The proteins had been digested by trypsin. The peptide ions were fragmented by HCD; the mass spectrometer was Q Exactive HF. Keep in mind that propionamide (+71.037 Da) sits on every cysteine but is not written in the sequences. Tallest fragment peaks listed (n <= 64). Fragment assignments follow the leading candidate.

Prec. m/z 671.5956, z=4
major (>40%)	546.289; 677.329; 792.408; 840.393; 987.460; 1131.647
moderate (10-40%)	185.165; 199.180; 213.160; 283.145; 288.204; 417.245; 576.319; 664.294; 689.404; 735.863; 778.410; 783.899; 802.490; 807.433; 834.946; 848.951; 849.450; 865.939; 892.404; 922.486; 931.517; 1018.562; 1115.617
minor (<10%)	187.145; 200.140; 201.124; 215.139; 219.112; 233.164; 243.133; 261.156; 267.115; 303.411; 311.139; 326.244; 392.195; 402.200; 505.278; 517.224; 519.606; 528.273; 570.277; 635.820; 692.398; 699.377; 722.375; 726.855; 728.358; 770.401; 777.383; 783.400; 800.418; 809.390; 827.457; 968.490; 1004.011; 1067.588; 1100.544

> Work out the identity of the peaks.
internal EL-CO: 215.139
internal EL: 243.133
internal FY-CO: 283.145
y2: 288.204
internal FY: 311.139
b4: 402.200
y3: 417.245
b5: 517.224
y4-H2O: 528.273
y4: 546.289
b10-H2O++: 570.277
b11++: 635.820
b6: 664.294
y5: 677.329
b13-H2O++: 726.855
b13++: 735.863
b7: 777.383
b14-H2O++: 783.400
b14-NH3++: 783.899
b14++: 792.408
y6: 840.393
b15++: 848.951
b15++ iso1: 849.450
b8: 892.404
b16++: 922.486
y7: 987.460
b17++: 1004.011
y8: 1100.544

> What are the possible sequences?
* KSADDFIDKHIAELIFYMEELR, probability 0.99

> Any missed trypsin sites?
2 (after K1 and K9).